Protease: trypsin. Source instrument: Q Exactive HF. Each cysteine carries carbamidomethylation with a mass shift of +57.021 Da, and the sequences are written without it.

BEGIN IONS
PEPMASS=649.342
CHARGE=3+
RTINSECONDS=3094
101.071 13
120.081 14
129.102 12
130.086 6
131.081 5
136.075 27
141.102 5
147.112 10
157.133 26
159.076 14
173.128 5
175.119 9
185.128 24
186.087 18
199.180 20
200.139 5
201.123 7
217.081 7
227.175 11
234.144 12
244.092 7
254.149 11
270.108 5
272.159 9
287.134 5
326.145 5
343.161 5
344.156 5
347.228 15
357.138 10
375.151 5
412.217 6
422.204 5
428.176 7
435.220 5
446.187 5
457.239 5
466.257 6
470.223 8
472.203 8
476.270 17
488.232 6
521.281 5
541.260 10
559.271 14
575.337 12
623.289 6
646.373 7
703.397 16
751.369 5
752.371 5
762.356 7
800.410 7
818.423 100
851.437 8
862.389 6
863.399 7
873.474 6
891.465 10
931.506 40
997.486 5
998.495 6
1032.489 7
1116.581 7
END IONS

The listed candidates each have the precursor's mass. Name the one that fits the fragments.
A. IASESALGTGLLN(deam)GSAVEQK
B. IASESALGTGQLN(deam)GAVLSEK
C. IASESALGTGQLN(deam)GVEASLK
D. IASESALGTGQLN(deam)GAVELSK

Candidate D: IASESALGTGQLN(deam)GAVELSK.

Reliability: 0.99
Assignments:
818.423,y8
931.506,y9
157.133,a2
185.128,b2
186.087,int GQ
476.270,y4
703.397,y7
347.228,y3
159.076,int AS
559.271,b6
101.071,imm. Q
129.102,y1-H2O
575.337,y5
234.144,y2
254.149,b3-H2O
541.260,b6-H2O
147.112,y1
272.159,b3
470.223,b5-H2O
1116.581,y11
201.123,int LS
646.373,y6
800.410,y8-H2O
217.081,int SE
244.092,int N(deam)GA
130.086,y1-NH3
998.495,b11-H2O isotope
488.232,b5
466.257,y9^2+
343.161,int N(deam)GAV
287.134,int TGQ
131.081,int AS-CO
521.281,y10-H2O^2+
375.151,int ASES
344.156,int GTGQ
173.128,int LS-CO
997.486,b11-H2O